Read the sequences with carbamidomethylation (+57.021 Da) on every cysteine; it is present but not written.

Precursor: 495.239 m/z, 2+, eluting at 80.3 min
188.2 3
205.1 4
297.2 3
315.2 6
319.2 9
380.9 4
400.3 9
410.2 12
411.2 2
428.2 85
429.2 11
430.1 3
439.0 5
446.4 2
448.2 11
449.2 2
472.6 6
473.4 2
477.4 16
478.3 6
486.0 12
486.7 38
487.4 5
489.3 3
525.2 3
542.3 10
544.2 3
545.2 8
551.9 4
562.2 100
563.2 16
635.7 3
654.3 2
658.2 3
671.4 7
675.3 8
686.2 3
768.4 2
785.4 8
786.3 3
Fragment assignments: y1 +W at 205.1; y2 +N at 319.2; y3 +E at 448.2; y4 +N at 562.2; y5 +I at 675.3; b4 at 315.2; b5 +I at 428.2; b6 +N at 542.3; b7 +E at 671.4; b8 +N at 785.4; y4-H2O at 544.2; y4-NH3 at 545.2; b4-H2O at 297.2; b5-H2O at 410.2; b6-NH3 at 525.2; b7-NH3 at 654.3; b8-NH3 at 768.4; a5 at 400.3; parent-H2O 2+ at 486.7; b5-H2O isotope at 411.2; b5 isotope at 429.2; y3 isotope at 449.2; y4 isotope at 563.2; b8 isotope at 786.3
Proposed sequence: GGSLINENW
Reliability: very high, 99%
PTMs: none; Molecular formula: C43H64N12O15; Theoretical neutral mass: 988.4614 Da; Matched intensity: 82%; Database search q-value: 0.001; Protein match: Chymotrypsinogen A (P00766); Residues: 43-51; Order not fixed by the main ion series: G1-L4

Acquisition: The sample was obtained from Homo sapiens. Immunoprecipitation with anti-THP+EHP antibody; urea denaturation, TCEP reduction, chloroacetamide alkylation, PNGase F deglycosylation, trypsin/LysC or chymotrypsin digestion, C18 cleanup; Orbitrap Fusion Lumos (CID or EThcD) or Exploris 480 with FAIMS. Sample details: method: Orbitrap Fusion Lumos, chymotrypsin digest, CID. Proteins were cut into peptides with chymotrypsin. The technique used to fragment the peptides was CID. MS2 resolution: low (0.5 m/z tolerance).